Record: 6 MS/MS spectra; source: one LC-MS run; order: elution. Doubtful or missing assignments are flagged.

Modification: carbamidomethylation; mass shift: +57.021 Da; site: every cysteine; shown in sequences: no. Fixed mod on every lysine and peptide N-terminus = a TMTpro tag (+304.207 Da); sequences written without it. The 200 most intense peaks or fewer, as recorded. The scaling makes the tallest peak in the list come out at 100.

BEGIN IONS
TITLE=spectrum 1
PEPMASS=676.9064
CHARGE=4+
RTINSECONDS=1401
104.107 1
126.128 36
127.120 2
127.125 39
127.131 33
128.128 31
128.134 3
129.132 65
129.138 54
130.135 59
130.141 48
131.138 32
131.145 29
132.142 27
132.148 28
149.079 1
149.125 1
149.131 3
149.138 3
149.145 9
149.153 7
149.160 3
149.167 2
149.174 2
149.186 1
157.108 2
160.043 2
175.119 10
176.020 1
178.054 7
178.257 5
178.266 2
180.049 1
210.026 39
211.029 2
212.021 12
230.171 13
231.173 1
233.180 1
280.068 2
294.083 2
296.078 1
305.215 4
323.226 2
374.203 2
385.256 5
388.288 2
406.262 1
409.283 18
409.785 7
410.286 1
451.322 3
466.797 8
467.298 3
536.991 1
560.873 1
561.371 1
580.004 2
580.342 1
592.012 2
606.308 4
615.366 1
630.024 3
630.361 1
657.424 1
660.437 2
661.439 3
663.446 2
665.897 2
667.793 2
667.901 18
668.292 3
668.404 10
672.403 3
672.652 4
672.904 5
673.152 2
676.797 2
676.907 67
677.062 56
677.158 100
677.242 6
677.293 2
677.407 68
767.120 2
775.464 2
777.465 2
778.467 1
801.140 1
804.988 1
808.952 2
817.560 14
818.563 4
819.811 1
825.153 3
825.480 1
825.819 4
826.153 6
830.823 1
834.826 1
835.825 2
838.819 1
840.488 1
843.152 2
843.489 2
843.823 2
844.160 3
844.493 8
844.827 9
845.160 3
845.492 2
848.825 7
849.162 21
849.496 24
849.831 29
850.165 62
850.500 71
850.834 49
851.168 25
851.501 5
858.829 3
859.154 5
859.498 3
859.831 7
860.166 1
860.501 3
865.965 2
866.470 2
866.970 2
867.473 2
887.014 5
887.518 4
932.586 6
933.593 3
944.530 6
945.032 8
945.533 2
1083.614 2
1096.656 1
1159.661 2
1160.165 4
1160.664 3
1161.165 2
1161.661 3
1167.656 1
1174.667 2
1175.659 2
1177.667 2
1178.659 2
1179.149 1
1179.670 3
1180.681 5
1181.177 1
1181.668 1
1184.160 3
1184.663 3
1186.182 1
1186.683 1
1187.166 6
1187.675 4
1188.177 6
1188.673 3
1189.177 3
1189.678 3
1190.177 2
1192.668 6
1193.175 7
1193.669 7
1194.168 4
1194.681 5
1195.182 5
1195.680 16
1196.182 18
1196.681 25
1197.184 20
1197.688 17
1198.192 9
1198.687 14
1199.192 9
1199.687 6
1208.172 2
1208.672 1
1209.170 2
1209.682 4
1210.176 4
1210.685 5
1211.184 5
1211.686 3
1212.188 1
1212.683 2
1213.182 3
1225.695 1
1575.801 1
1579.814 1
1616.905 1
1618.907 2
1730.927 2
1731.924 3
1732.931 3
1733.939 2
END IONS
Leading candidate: TKEEEKDDKPIR
Reliability: 0.99
Backbone bonds with an ion: 8 of 11 | Measured neutral mass: 2703.596 Da
Annotation:
  126.128 reporter
  127.120 reporter
  127.125 reporter
  127.131 reporter
  128.128 reporter
  128.134 reporter
  129.132 reporter
  129.138 reporter
  130.135 reporter
  130.141 reporter
  131.138 reporter
  131.145 reporter
  132.142 reporter
  132.148 reporter
  157.108 y1-H2O+
  175.119 y1+
  305.215 cleaved tag
  385.256 y3+
  406.262 b1+
  409.283 y4++
  409.785 y4++ isotope
  410.286 y4++ 2nd isotope
  466.797 y5++
  467.298 y5++ isotope
  536.991 y8+++
  580.004 y9+++
  580.342 y9+++ isotope
  630.024 b8+++
  630.361 b8+++ isotope
  672.403 p-H2O++++
  672.652 p-NH3++++
  672.904 p-NH3++++ isotope
  673.152 p-NH3++++ 2nd isotope
  676.907 p++++
  677.158 p++++ isotope
  677.407 p++++ 2nd isotope
  767.120 y11+++
  804.988 y8++
  817.560 y4+
  818.563 y4+ isotope
  860.501 y9-H2O++
  887.014 b7++
  887.518 b7++ isotope
  932.586 y5+
  933.593 y5+ isotope
  944.530 b8++
  945.032 b8++ isotope
  945.533 b8++ 2nd isotope
  1096.656 b4+
  1225.695 b5+

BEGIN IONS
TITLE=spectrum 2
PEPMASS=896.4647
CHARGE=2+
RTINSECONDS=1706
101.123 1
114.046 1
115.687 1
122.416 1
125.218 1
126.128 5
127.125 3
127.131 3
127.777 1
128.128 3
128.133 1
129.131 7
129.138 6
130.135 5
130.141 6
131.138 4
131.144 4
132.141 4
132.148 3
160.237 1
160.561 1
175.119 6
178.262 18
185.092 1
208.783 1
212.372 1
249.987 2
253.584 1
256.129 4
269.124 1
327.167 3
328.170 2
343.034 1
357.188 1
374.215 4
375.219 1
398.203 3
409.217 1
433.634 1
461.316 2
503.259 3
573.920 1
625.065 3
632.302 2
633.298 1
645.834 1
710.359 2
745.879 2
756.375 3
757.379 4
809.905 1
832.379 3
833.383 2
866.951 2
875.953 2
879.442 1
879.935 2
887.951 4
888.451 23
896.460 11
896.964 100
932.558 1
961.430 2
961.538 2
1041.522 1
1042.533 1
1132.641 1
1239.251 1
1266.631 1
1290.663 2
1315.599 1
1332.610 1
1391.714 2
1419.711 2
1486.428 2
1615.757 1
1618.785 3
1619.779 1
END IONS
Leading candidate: RQLEEAEEEAQR
Reliability: 0.99
Backbone bonds with an ion: 7 of 11 | Measured neutral mass: 1790.915 Da
Annotation:
  126.128 reporter
  127.125 reporter
  127.131 reporter
  128.128 reporter
  128.133 reporter
  129.131 reporter
  129.138 reporter
  130.135 reporter
  130.141 reporter
  131.138 reporter
  131.144 reporter
  132.141 reporter
  132.148 reporter
  175.119 y1+
  357.188 y3-NH3+
  374.215 y3+
  375.219 y3+ isotope
  461.316 b1+
  503.259 y4+
  632.302 y5+
  832.379 y7+
  833.383 y7+ isotope
  887.951 p-NH3++
  896.460 p++
  961.430 y8+

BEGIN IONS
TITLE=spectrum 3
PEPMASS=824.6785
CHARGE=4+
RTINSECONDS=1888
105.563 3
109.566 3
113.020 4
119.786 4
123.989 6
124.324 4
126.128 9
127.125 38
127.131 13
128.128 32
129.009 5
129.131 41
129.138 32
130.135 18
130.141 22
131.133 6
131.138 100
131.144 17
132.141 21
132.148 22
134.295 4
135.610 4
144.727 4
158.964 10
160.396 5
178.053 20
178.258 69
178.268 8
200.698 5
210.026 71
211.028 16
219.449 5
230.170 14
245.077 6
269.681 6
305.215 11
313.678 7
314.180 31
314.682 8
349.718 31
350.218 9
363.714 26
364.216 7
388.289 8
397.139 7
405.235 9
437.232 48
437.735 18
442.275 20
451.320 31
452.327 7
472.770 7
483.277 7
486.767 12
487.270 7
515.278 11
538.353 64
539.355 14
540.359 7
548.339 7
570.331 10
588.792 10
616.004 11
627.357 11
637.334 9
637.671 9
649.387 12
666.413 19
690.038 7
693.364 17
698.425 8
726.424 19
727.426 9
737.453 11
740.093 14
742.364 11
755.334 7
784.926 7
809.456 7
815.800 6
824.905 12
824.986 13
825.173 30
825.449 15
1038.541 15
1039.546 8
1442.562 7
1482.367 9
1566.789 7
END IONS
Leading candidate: HQGVM[Oxidation]VGM[Oxidation]GQKDSYVGDEAQSK
Reliability: 0.99
Backbone bonds with an ion: 13 of 21 | Measured neutral mass: 3294.685 Da
Annotation:
  126.128 reporter
  127.125 reporter
  127.131 reporter
  128.128 reporter
  129.131 reporter
  129.138 reporter
  130.135 reporter
  130.141 reporter
  131.133 reporter
  131.138 reporter
  131.144 reporter
  132.141 reporter
  132.148 reporter
  245.077 DE internal
  269.681 y2++
  305.215 cleaved tag
  314.180 b3++
  314.682 b3++ isotope
  363.714 b4++
  364.216 b4++ isotope
  437.232 b5++
  437.735 b5++ isotope
  442.275 b1+
  451.320 y1+
  452.327 y1+ isotope
  486.767 b6++
  487.270 b6++ isotope
  515.278 b7++
  538.353 y2+
  539.355 y2+ isotope
  540.359 y2+ 2nd isotope
  548.339 KD internal
  570.331 b2+
  588.792 b8++
  627.357 b3+
  649.387 y3-NH3+
  666.413 y3+
  698.425 a4+
  726.424 b4+
  727.426 b4+ isotope
  737.453 y4+
  809.456 b5-CH4SO+
  1038.541 y7+
  1039.546 y7+ isotope

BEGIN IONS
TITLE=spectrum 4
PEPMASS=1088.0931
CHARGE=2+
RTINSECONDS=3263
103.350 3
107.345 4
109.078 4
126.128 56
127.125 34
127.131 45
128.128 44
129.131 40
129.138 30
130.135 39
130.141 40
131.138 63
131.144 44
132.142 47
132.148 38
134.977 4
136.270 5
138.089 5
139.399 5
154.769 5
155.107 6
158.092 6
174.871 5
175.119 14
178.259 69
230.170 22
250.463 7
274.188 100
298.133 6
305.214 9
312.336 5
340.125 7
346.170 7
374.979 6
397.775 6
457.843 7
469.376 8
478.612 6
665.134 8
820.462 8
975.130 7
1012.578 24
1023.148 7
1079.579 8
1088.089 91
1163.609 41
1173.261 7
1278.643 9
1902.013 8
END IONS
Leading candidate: CKDVLTGQEFDVR
Reliability: 0.90
Backbone bonds with an ion: 5 of 12 | Measured neutral mass: 2174.172 Da
Annotation:
  126.128 reporter
  127.125 reporter
  127.131 reporter
  128.128 reporter
  129.131 reporter
  129.138 reporter
  130.135 reporter
  130.141 reporter
  131.138 reporter
  131.144 reporter
  132.142 reporter
  132.148 reporter
  158.092 y1-NH3+
  175.119 y1+
  274.188 y2+
  305.214 cleaved tag
  820.462 b9++
  1012.578 b3+
  1079.579 p-NH3++
  1088.089 p++
  1163.609 y10+
  1278.643 y11+
  1902.013 b11+

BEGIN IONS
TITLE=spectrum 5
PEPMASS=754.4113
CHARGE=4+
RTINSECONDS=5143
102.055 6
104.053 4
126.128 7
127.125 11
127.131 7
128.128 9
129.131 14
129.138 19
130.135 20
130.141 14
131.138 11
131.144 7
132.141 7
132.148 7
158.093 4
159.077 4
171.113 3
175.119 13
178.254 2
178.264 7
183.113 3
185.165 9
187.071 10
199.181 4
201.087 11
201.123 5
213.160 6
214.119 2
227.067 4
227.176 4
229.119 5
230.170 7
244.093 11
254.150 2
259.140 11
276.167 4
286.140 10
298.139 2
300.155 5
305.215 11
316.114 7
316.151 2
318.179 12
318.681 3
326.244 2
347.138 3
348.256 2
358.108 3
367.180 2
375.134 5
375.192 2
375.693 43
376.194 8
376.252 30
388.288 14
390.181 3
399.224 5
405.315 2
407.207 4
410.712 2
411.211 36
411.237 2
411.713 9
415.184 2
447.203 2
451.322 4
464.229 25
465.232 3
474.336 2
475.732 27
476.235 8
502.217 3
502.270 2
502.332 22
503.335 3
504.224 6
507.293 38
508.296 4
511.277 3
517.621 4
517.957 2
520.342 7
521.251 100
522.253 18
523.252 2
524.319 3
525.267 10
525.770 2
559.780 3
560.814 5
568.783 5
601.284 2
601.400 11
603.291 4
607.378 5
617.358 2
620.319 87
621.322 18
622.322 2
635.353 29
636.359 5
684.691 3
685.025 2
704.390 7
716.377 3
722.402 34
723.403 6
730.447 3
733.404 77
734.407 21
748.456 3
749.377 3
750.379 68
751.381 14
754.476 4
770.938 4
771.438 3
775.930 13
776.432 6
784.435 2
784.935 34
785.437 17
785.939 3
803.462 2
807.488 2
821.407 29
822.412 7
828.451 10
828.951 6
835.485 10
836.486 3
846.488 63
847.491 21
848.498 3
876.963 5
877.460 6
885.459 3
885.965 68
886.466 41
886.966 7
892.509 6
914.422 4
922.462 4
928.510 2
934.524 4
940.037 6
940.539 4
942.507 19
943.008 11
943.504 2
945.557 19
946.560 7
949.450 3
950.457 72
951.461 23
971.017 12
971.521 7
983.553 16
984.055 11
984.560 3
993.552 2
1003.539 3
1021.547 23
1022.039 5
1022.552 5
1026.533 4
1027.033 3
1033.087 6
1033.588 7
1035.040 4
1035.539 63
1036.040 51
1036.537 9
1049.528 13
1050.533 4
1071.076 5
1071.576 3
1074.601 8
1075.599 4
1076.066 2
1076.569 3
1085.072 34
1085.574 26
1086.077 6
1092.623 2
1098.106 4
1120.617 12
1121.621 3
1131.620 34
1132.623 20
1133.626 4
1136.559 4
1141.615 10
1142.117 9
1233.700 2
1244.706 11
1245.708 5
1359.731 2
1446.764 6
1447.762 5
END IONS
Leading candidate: AMQDAEVSKSDIGEVILVGGMTR
Reliability: 0.99
Backbone bonds with an ion: 21 of 22 | Measured neutral mass: 3013.616 Da
Annotation:
  102.055 E immonium
  104.053 M immonium
  126.128 reporter
  127.125 reporter
  127.131 reporter
  128.128 reporter
  129.131 reporter
  129.138 reporter
  130.135 reporter
  130.141 reporter
  131.138 reporter
  131.144 reporter
  132.141 reporter
  132.148 reporter
  158.093 y1-NH3+
  159.077 DA-CO internal
  171.113 IG internal
  175.119 y1+
  185.165 VI-CO internal
  187.071 DA internal
  199.181 IL-CO internal
  201.087 AE internal
  201.123 EV-CO internal
  213.160 VI internal
  214.119 VGG internal
  227.176 IL internal
  229.119 EV internal
  244.093 QD internal
  259.140 y2-NH3+
  276.167 y2+
  286.140 DIG internal
  298.139 EVS-H2O internal
  300.155 AEV internal
  305.215 cleaved tag
  316.114 DAE internal
  316.151 EVS internal
  326.244 VIL internal
  347.138 GGMT internal
  348.256 a1+
  375.134 MQD internal
  376.252 b1+
  390.181 y3-NH3+
  399.224 IGEV internal
  407.207 y3+
  415.184 DAEV internal
  447.203 y4-NH3+
  464.229 y4+
  465.232 y4+ isotope
  502.332 SK-H2O internal
  503.335 SK-H2O internal isotope
  504.224 y5-NH3+
  507.293 b2+
  508.296 b2+ isotope
  520.342 SK internal
  521.251 y5+
  522.253 y5+ isotope
  523.252 y5+ 2nd isotope
  603.291 y6-NH3+
  607.378 SKS internal
  620.319 y6+
  621.322 y6+ isotope
  622.322 y6+ 2nd isotope
  635.353 b3+
  636.359 b3+ isotope
  716.377 y7-NH3+
  722.402 SKSD internal
  723.403 SKSD internal isotope
  733.404 y7+
  734.407 y7+ isotope
  748.456 EVSK internal
  750.379 b4+
  751.381 b4+ isotope
  775.930 b9-H2O++
  776.432 b9-H2O++ isotope
  784.935 b9++
  785.437 b9++ isotope
  785.939 b9++ 2nd isotope
  828.451 b10++
  828.951 b10++ isotope
  846.488 y8+
  847.491 y8+ isotope
  848.498 y8+ 2nd isotope
  876.963 b11-H2O++
  877.460 b11-H2O++ isotope
  885.965 b11++
  886.466 b11++ isotope
  886.966 b11++ 2nd isotope
  922.462 a6+
  940.037 y15++
  940.539 y15++ isotope
  942.507 b12++
  943.008 b12++ isotope
  943.504 b12++ 2nd isotope
  945.557 y9+
  946.560 y9+ isotope
  950.457 b6+
  951.461 b6+ isotope
  971.017 b13++
  971.521 b13++ isotope
  983.553 y16++
  984.055 y16++ isotope
  984.560 y16++ 2nd isotope
  1026.533 b14-H2O++
  1027.033 b14-H2O++ isotope
  1033.087 y17++
  1033.588 y17++ isotope
  1035.539 b14++
  1036.040 b14++ isotope
  1036.537 b14++ 2nd isotope
  1049.528 b7+
  1050.533 b7+ isotope
  1074.601 y10+
  1075.599 y10+ isotope
  1076.066 b15-H2O++
  1076.569 b15-H2O++ isotope
  1085.072 b15++
  1085.574 b15++ isotope
  1086.077 b15++ 2nd isotope
  1131.620 y11+
  1132.623 y11+ isotope
  1133.626 y11+ 2nd isotope
  1136.559 b8+
  1141.615 b16++
  1142.117 b16++ isotope
  1244.706 y12+
  1245.708 y12+ isotope
  1359.731 y13+
  1446.764 y14+
  1447.762 y14+ isotope

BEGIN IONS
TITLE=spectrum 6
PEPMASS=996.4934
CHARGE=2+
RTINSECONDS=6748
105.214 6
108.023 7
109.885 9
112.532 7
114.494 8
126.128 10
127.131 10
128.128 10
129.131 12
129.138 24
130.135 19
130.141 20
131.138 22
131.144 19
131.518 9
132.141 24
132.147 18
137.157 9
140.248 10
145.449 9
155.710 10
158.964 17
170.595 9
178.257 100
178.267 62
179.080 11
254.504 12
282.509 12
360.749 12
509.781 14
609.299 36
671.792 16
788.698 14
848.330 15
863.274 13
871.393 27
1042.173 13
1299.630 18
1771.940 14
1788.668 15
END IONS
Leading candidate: ICDLLSDFDEFSAR
Reliability: 0.60
Measured neutral mass: 1990.972 Da
Annotation:
  126.128 reporter
  127.131 reporter
  128.128 reporter
  129.131 reporter
  129.138 reporter
  130.135 reporter
  130.141 reporter
  131.138 reporter
  131.144 reporter
  132.141 reporter
  132.147 reporter
  609.299 y5+
  871.393 y7+
  1299.630 y11+

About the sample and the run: Sample: Mus musculus. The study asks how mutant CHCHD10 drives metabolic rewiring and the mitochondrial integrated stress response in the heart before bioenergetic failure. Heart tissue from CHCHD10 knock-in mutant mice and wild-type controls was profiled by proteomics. Sample details: material: heart. Enzyme: trypsin. The spectra come from Orbitrap Fusion Lumos, and fragmentation was by HCD.